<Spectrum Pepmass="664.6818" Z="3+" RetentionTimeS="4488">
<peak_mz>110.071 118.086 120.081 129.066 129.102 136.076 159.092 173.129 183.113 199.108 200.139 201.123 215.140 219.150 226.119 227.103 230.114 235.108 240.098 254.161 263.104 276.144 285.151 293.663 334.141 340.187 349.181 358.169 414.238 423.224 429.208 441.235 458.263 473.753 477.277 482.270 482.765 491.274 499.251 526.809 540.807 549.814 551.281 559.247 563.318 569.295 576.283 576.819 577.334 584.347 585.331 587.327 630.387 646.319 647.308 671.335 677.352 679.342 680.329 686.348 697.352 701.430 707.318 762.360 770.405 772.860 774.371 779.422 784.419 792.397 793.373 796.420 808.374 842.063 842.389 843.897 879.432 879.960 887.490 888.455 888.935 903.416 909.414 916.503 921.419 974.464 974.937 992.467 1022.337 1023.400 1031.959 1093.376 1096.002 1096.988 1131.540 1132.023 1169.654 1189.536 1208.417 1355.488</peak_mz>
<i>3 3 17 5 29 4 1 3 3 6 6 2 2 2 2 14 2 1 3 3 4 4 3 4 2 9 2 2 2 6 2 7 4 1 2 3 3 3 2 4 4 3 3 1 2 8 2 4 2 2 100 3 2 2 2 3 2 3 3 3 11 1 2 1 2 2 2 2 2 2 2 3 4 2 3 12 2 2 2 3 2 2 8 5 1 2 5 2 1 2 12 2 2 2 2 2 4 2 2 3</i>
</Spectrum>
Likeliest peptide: ESKTAFQEALDAAGDKLVV (confidence 90%)
Mods: none
Molecular formula: C87H142N22O31
Theoretical neutral mass: 1991.0211 Da
Precursor error: +1.2 ppm
Matched intensity: 11%
Cleavages seen: 8 of 18
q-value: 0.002
From protein: Thioredoxin (TXN, P10599)
Organism: Homo sapiens
Order not fixed by the main ion series: E1-Q7, D11-A12, G14-L17
Peak assignments:
y1: 118.086
imm F: 120.081
b4-NH3: 429.208
b5-H2O: 499.251
y6: 630.387
b12^2+: 646.319
b6-NH3: 647.308
y7: 701.430
b7-H2O: 774.371
b7: 792.397
b17-H2O^2+: 879.432
y17-NH3^2+: 879.960
y9: 887.490
b17^2+: 888.455
b8-H2O: 903.416
b8: 921.419
b9-H2O: 974.464
b9: 992.467

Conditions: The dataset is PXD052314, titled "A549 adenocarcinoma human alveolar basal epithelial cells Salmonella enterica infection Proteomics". Species in the dataset: Escherichia coli and Homo sapiens. The sample: strain: A549; material: cells. The samples were not digested with a protease. Instrument: Orbitrap Exploris 480 (fragmentation by HCD).